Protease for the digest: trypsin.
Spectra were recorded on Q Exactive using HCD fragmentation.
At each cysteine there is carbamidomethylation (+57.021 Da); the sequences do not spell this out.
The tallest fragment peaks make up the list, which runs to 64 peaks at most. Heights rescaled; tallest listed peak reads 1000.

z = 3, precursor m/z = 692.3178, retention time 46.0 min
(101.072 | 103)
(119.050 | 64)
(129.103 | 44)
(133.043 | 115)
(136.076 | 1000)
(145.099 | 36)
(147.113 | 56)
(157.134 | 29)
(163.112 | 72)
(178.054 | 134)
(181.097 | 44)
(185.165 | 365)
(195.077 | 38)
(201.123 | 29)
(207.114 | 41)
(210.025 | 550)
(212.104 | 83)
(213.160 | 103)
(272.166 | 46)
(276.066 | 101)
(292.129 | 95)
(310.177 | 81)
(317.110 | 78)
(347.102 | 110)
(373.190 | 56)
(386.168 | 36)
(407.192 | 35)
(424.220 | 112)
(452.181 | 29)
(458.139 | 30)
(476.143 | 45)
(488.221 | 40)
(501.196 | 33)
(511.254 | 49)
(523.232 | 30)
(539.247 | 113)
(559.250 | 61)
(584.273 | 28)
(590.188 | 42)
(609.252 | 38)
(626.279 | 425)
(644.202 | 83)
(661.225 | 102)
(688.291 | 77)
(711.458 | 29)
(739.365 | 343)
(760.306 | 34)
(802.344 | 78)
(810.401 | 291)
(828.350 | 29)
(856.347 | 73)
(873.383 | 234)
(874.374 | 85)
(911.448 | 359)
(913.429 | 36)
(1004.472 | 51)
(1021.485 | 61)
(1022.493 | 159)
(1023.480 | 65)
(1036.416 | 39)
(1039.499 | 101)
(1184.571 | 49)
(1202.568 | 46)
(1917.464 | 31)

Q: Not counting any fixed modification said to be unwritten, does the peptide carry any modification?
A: No, there is none to report.

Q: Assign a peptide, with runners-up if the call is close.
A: LVCDAENAYQTAISDNYK
Chance of being right: 99%
Alternative assignments: none

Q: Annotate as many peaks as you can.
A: 147.113 -> y1, 310.177 -> y2, 424.220 -> y3, 539.247 -> y4, 626.279 -> y5, 739.365 -> y6, 810.401 -> y7, 911.448 -> y8, 1039.499 -> y9, 1202.568 -> y10, 213.160 -> b2, 373.190 -> b3, 488.221 -> b4, 559.250 -> b5, 688.291 -> b6, 802.344 -> b7, 873.383 -> b8, 129.103 -> y1-H2O, 407.192 -> y3-NH3, 609.252 -> y5-NH3, 1021.485 -> y9-H2O, 1022.493 -> y9-NH3, 511.254 -> y9-H2O++, 1184.571 -> y10-H2O, 856.347 -> b8-NH3, 185.165 -> a2, 201.123 -> int. IS, 276.066 -> int. CD, 292.129 -> int. YQ, 317.110 -> int. SDN, 347.102 -> int. CDA, 386.168 -> int. AENA, 476.143 -> int. CDAE, 101.072 -> immonium Q, 133.043 -> immonium C(cam), 136.076 -> immonium Y

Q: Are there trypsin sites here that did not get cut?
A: Missed cleavages: none.

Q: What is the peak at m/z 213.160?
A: mz=213.160; ion=b2; description=the first 2 residues (LV), charge 1+